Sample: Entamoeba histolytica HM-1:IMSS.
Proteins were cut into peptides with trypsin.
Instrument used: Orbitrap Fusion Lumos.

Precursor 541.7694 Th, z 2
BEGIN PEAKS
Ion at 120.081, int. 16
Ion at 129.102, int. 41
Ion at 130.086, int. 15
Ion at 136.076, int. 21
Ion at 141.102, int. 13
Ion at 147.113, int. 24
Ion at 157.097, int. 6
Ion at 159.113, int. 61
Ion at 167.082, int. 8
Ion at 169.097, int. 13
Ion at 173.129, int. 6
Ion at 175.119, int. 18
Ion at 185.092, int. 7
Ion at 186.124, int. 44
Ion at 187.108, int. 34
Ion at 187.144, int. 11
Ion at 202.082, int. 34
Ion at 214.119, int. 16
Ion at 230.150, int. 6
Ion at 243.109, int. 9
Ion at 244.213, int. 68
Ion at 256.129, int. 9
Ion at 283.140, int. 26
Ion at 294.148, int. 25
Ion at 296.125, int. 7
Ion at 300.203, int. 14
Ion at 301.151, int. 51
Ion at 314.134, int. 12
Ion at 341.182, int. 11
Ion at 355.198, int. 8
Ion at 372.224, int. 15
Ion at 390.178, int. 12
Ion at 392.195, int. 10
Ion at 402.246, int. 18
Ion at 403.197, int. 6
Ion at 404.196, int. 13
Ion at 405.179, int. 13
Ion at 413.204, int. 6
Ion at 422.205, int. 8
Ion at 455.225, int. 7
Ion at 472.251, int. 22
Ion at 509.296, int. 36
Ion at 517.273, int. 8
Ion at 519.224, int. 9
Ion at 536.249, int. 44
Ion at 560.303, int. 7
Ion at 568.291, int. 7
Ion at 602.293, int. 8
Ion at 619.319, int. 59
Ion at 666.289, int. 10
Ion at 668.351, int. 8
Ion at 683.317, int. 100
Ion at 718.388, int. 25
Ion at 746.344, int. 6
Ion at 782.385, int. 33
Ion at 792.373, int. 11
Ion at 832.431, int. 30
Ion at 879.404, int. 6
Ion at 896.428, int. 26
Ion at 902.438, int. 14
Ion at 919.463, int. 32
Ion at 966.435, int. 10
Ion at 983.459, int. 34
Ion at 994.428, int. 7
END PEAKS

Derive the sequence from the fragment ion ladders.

The uncharged mass of the precursor at m/z 541.7694 (2+) is 1081.524 Da.

y series, C-terminal residue first, counted from water plus a proton (19.018):
y1 147.113: +128.095 = K
y2 294.148: +147.035 = M(+15.99)
y3 422.205: +128.057 = Q
y4 536.249: +114.044 = N
y5 683.317: +147.068 = F
y6 782.385: +99.068 = V
y7 896.428: +114.043 = N
y8 983.459: +87.031 = S
Gap between the last y ion and the whole peptide (MH+): 99.07 = V

From the N-terminus, the b series, with one proton (1.007) as its origin:
b2 187.108: +186.101 = a gap that fits S + V (order open)
b3 301.151: +114.043 = N

Peptide matched to the spectrum: VSNVFNQM(+15.99)K, computed mass 1081.523 Da.

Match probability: 0.99
Explained peaks:
120.081 imm. F
129.102 y1-H2O
130.086 y1-NH3
147.113 y1
159.113 a2
169.097 b2-H2O
186.124 int. NV-CO
187.108 b2
202.082 int. SN
214.119 int. NV
230.150 y2-CH4SO
243.109 int. NQ
283.140 b3-H2O
294.148 y2
301.151 b3
390.178 int. FNQ
404.196 y3-H2O
405.179 y3-NH3
422.205 y3
472.251 y4-CH4SO
519.224 y4-NH3
536.249 y4
619.319 y5-CH4SO
666.289 y5-NH3
683.317 y5
718.388 y6-CH4SO
782.385 y6
832.431 y7-CH4SO
879.404 y7-NH3
896.428 y7
919.463 y8-CH4SO
966.435 y8-NH3
983.459 y8